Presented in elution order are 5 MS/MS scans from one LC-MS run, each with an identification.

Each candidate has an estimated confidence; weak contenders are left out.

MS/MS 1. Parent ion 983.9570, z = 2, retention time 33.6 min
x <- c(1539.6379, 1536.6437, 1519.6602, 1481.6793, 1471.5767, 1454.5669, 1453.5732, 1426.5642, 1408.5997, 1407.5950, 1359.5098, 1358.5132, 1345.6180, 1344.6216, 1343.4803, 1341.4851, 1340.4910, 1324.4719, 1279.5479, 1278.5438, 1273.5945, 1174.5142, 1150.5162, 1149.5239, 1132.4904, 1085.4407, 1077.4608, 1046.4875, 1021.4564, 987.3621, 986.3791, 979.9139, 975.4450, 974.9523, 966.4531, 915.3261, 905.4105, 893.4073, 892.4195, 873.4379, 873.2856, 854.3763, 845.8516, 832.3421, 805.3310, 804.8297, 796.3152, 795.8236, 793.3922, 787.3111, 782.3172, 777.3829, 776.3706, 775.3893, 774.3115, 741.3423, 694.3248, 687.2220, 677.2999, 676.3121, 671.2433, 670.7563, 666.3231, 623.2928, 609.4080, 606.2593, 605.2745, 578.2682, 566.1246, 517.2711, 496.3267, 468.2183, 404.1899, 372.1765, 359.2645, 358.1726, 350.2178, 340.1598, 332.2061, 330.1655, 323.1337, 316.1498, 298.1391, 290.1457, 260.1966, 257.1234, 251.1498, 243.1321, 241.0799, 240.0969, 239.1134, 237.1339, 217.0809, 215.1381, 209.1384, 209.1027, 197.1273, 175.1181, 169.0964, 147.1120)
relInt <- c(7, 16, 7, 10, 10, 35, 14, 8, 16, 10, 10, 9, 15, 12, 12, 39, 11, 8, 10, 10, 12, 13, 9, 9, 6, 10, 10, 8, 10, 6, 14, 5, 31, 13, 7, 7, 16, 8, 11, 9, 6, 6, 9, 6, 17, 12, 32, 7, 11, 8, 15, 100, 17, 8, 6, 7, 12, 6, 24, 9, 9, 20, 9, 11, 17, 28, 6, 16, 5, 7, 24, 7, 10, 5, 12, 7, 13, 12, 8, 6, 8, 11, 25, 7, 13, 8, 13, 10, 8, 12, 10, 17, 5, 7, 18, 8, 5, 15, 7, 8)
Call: QQTQHAVEGDC[+45.9877]DIHVLK
Chance of being right: 90%
Species: Bos taurus
What each peak is: 147.1120 [y(1)], 209.1027 [int HA], 209.1384 [int HV-CO], 237.1339 [int HV], 239.1134 [b(2)-H2O], 240.0969 [b(2)-NH3], 251.1498 [int IH], 257.1234 [b(2)], 260.1966 [y(2)], 340.1598 [b(3)-H2O], 350.2178 [int IHV], 358.1726 [b(3)], 359.2645 [y(3)], 468.2183 [b(4)-H2O], 496.3267 [y(4)], 605.2745 [b(5)-H2O], 606.2593 [b(5)-NH3], 609.4080 [y(5)], 623.2928 [b(5)], 670.7563 [b(12)-H2O^2], 671.2433 [b(12)-NH3^2], 676.3121 [b(6)-H2O], 677.2999 [b(6)-NH3], 694.3248 [b(6)], 741.3423 [y(13)^2], 775.3893 [b(7)-H2O], 776.3706 [b(7)-NH3], 793.3922 [b(7)], 795.8236 [b(14)-H2O^2], 796.3152 [b(14)-NH3^2], 804.8297 [b(14)^2], 805.3310 [b(14)^2 M+1], 845.8516 [b(15)-NH3^2], 854.3763 [b(15)^2], 873.4379 [y(7)], 905.4105 [b(8)-NH3], 974.9523 [parent-H2O^2], 975.4450 [parent-NH3^2], 1077.4608 [b(10)-NH3], 1174.5142 [y(10)], 1273.5945 [y(11)], 1340.4910 [b(12)-H2O], 1341.4851 [b(12)-NH3], 1344.6216 [y(12)], 1345.6180 [y(12) M+1], 1358.5132 [b(12)], 1359.5098 [b(12) M+1], 1453.5732 [b(13)-H2O], 1454.5669 [b(13)-NH3], 1471.5767 [b(13)], 1481.6793 [y(13)]

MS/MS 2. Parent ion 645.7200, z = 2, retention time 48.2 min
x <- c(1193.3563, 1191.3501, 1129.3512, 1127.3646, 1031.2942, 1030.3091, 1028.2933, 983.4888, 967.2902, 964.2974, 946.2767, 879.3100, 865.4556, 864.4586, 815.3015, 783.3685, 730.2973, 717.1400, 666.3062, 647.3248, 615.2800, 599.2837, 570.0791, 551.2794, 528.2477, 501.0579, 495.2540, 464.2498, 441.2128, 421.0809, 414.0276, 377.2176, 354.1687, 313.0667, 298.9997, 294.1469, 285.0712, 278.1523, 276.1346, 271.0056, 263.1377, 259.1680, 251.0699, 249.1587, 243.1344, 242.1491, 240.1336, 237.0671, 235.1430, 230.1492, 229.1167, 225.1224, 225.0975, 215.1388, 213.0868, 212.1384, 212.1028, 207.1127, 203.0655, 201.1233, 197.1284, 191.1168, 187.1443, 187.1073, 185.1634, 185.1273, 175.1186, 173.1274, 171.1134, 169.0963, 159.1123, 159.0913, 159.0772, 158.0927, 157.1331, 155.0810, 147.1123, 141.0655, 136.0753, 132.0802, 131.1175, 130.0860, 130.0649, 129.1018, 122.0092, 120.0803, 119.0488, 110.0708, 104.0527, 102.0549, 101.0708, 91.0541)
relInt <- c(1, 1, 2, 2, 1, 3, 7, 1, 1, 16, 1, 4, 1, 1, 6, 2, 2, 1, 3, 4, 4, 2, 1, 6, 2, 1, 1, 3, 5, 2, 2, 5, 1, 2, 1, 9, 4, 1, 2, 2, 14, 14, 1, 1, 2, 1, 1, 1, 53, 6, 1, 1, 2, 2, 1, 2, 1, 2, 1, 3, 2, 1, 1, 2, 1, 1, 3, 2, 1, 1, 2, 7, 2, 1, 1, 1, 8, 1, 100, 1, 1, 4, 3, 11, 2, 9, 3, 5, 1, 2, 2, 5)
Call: VYC[+45.9877]C[+45.9877]DSSFM[+15.9949]K
Chance of being right: 90%
Species: Canis lupus
What each peak is: 104.0527 [immonium M], 120.0803 [immonium F], 129.1018 [y(1)-H2O], 130.0860 [y(1)-NH3], 136.0753 [immonium Y], 147.1123 [y(1)], 203.0655 [int DS], 230.1492 [y(2)-CH4SO], 235.1430 [a(2)], 263.1377 [b(2)], 271.0056 [int C[+45.9877]C[+45.9877]-CO], 276.1346 [y(2)-H2O], 285.0712 [int YC[+45.9877]-CO], 294.1469 [y(2)], 298.9997 [int C[+45.9877]C[+45.9877]], 313.0667 [int YC[+45.9877]], 377.2176 [y(3)-CH4SO], 414.0276 [int C[+45.9877]C[+45.9877]D], 441.2128 [y(3)], 464.2498 [y(4)-CH4SO], 501.0579 [int C[+45.9877]C[+45.9877]DS], 528.2477 [y(4)], 551.2794 [y(5)-CH4SO], 615.2800 [y(5)], 666.3062 [y(6)-CH4SO], 730.2973 [y(6)], 815.3015 [y(7)-CH4SO], 879.3100 [y(7)], 964.2974 [y(8)-CH4SO], 1028.2933 [y(8)], 1127.3646 [y(9)-CH4SO], 1191.3501 [y(9)]

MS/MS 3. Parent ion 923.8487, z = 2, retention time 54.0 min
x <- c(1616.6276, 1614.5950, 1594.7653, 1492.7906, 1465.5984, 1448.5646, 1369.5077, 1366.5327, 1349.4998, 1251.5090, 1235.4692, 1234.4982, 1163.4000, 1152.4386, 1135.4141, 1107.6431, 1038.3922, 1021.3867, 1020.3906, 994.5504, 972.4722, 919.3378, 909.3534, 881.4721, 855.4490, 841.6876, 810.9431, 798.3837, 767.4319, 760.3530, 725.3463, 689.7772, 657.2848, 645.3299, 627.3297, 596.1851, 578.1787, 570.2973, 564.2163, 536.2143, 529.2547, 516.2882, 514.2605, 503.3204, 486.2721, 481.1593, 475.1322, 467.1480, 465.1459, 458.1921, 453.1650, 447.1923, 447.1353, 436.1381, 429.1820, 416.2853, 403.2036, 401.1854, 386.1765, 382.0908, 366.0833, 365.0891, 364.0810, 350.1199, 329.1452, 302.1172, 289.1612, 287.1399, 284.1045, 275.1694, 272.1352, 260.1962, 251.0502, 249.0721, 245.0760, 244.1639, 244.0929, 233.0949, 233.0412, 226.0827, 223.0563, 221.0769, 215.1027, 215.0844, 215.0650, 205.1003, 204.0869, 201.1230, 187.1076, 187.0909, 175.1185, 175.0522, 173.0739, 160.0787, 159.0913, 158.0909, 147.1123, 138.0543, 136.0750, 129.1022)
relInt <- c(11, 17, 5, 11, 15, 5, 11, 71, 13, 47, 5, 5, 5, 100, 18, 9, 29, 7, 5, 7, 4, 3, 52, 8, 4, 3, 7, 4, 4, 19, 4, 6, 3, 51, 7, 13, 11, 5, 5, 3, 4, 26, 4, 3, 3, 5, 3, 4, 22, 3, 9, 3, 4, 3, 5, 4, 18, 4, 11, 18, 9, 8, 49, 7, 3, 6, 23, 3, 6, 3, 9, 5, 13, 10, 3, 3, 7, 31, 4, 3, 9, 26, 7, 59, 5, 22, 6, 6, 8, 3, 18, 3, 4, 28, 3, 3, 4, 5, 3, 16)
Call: MTC[+45.9877]VDVNEC[+45.9877]DELNNR
Chance of being right: 90%
What each peak is: 158.0909 [y(1)-NH3], 175.1185 [y(1)], 187.1076 [int VD-CO], 205.1003 [a(2)], 215.0844 [b(2)-H2O], 215.1027 [int VD], 221.0769 [int C[+45.9877]V-CO], 223.0563 [int TC[+45.9877]-CO], 226.0827 [int NE-H2O], 233.0412 [int TC[+45.9877]-H2O], 233.0949 [b(2)], 244.0929 [int NE], 245.0760 [int DE], 249.0721 [int C[+45.9877]V], 251.0502 [int TC[+45.9877]], 272.1352 [y(2)-NH3], 289.1612 [y(2)], 329.1452 [int DVN], 350.1199 [int TC[+45.9877]V], 364.0810 [b(3)-H2O], 382.0908 [b(3)], 386.1765 [y(3)-NH3], 403.2036 [y(3)], 453.1650 [a(4)], 465.1459 [int TC[+45.9877]VD], 481.1593 [b(4)], 516.2882 [y(4)], 578.1787 [b(5)-H2O], 596.1851 [b(5)], 645.3299 [y(5)], 760.3530 [y(6)], 909.3534 [y(7)], 1020.3906 [y(8)-H2O], 1038.3922 [y(8)], 1135.4141 [y(9)-NH3], 1152.4386 [y(9)], 1251.5090 [y(10)], 1349.4998 [y(11)-NH3], 1366.5327 [y(11)], 1448.5646 [y(12)-NH3], 1465.5984 [y(12)], 1614.5950 [y(13)]

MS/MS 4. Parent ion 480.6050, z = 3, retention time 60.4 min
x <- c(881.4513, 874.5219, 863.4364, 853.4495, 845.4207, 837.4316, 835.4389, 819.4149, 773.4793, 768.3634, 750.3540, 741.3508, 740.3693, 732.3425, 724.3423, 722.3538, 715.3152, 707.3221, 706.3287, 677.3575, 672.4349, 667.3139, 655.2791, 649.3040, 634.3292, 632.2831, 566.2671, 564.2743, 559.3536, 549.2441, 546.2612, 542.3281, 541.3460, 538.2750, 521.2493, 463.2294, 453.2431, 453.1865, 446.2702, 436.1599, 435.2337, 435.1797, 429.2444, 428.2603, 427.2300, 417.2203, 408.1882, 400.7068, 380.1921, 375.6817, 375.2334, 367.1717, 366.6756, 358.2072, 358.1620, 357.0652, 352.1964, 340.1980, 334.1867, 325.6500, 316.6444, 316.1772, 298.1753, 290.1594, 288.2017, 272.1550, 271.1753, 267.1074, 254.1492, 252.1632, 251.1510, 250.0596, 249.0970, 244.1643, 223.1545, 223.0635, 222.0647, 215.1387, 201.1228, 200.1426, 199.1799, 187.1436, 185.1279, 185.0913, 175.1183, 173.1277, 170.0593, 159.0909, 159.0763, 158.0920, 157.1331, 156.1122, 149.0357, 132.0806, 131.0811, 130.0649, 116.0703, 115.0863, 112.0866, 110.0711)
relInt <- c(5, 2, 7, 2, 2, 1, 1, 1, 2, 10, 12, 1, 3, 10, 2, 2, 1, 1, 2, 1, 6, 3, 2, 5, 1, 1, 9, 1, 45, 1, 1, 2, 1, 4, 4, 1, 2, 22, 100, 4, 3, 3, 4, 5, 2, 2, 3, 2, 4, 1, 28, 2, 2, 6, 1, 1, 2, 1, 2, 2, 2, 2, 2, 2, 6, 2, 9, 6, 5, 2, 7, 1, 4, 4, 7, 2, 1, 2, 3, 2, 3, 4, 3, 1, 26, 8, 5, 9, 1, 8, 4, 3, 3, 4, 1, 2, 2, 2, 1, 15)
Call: WEHITTLIASLR
Chance of being right: 99%
Theoretical neutral mass: 1438.7932 Da | Error: -0.1 ppm | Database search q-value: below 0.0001 | Species: Canis lupus
What each peak is: 110.0711 [immonium H], 112.0866 [immonium R-NH3], 131.0811 [int AS-CO], 157.1331 [int IA-CO], 158.0920 [y(1)-NH3], 159.0763 [int AS], 159.0909 [immonium W], 173.1277 [int SL-CO], 175.1183 [y(1)], 185.1279 [int IA], 187.1436 [int IT-CO], 201.1228 [int SL], 215.1387 [int IT], 223.1545 [int HI-CO], 249.0970 [int EH-H2O], 251.1510 [int HI], 267.1074 [int EH], 271.1753 [y(2)-NH3], 288.2017 [y(2)], 334.1867 [int HIT-H2O], 352.1964 [int HIT], 358.2072 [y(3)-NH3], 375.2334 [y(3)], 375.6817 [b(6)-H2O^2], 380.1921 [int EHI], 428.2603 [y(4)-H2O], 429.2444 [y(4)-NH3], 435.1797 [b(3)-H2O], 446.2702 [y(4)], 453.1865 [b(3)], 453.2431 [int HITT], 538.2750 [a(4)], 541.3460 [y(5)-H2O], 542.3281 [y(5)-NH3], 559.3536 [y(5)], 566.2671 [b(4)], 649.3040 [b(5)-H2O], 667.3139 [b(5)], 672.4349 [y(6)], 740.3693 [a(6)], 750.3540 [b(6)-H2O], 768.3634 [b(6)], 773.4793 [y(7)], 853.4495 [a(7)], 863.4364 [b(7)-H2O], 881.4513 [b(7)]

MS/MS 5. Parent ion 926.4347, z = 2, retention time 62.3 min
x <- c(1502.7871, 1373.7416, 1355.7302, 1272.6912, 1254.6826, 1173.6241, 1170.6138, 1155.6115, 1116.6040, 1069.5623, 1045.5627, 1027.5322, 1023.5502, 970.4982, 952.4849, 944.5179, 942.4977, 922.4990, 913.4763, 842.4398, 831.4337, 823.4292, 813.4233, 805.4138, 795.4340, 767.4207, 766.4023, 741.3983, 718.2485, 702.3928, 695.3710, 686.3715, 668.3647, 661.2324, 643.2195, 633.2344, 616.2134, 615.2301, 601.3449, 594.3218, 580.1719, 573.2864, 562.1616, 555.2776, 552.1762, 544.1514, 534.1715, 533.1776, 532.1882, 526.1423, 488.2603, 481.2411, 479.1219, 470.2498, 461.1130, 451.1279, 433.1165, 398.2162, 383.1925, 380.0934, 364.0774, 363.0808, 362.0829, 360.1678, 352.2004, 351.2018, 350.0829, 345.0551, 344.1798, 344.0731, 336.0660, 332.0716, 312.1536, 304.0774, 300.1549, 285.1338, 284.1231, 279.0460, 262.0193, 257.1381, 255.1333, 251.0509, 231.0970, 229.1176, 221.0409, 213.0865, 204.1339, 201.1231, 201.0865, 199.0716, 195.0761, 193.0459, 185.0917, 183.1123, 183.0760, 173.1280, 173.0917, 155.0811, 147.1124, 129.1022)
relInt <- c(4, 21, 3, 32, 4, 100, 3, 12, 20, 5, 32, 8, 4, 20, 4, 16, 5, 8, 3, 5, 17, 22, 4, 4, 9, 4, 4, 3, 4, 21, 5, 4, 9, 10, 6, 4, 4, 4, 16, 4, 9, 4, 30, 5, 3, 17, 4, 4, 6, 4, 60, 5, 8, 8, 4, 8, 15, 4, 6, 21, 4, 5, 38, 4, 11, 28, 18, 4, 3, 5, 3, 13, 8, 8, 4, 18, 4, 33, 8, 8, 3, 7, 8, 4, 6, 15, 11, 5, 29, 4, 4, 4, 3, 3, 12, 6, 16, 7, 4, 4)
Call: EAC[+45.9877]ETVGATLETLHFGK
Chance of being right: 90%
Species: Canis lupus
What each peak is: 129.1022 [y(1)-H2O], 147.1124 [y(1)], 173.0917 [a(2)], 173.1280 [int TV-CO], 183.0760 [b(2)-H2O], 183.1123 [int TV-H2O], 193.0459 [int AC[+45.9877]-CO], 201.0865 [b(2)], 201.1231 [int TV], 204.1339 [y(2)], 213.0865 [int ET-H2O], 221.0409 [int AC[+45.9877]], 231.0970 [int ET], 251.0509 [int C[+45.9877]E-CO], 257.1381 [int HF-CO], 279.0460 [int C[+45.9877]E], 285.1338 [int HF], 332.0716 [b(3)-H2O], 344.1798 [int TLE], 350.0829 [b(3)], 351.2018 [y(3)], 362.0829 [int C[+45.9877]ET-H2O], 380.0934 [int C[+45.9877]ET], 398.2162 [int LHF], 451.1279 [a(4)], 461.1130 [b(4)-H2O], 470.2498 [y(4)-H2O], 479.1219 [b(4)], 481.2411 [int ETLH], 488.2603 [y(4)], 552.1762 [a(5)], 562.1616 [b(5)-H2O], 580.1719 [b(5)], 601.3449 [y(5)], 661.2324 [b(6)-H2O], 702.3928 [y(6)], 718.2485 [b(7)-H2O], 813.4233 [y(7)-H2O], 831.4337 [y(7)], 944.5179 [y(8)], 1045.5627 [y(9)], 1116.6040 [y(10)], 1155.6115 [y(11)-H2O], 1173.6241 [y(11)], 1254.6826 [y(12)-H2O], 1272.6912 [y(12)], 1355.7302 [y(13)-H2O], 1373.7416 [y(13)], 1502.7871 [y(14)]

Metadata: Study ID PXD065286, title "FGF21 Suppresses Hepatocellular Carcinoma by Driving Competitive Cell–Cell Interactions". The sample is from Canis lupus familiaris. Conditions of this sample: strain: MDCK; material: cells; genotype: FLAG-tagged ASK1 stable expression with tetracycline-inducible Scrib shRNA; extract: biotin switch, anti-FLAG immunoprecipitation of ASK1, trypsin digest. The digest was prepared with trypsin. Which instrument? Q Exactive.